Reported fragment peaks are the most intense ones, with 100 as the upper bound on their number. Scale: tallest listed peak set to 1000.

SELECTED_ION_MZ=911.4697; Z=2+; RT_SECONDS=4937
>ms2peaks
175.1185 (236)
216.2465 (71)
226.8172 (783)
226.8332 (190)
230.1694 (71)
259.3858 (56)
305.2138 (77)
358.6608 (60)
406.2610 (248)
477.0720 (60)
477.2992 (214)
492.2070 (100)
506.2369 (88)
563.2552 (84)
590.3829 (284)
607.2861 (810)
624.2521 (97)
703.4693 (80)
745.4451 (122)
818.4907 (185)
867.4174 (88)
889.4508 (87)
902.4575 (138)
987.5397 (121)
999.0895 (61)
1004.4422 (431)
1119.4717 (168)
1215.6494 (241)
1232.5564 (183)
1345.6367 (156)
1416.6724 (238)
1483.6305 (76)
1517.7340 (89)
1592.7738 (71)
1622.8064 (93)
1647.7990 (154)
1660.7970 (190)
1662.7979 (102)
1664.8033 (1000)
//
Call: unknown
Observed mass: 1820.925 Da

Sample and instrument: Proteolytic enzyme: trypsin. The spectra were recorded on Orbitrap Fusion Lumos.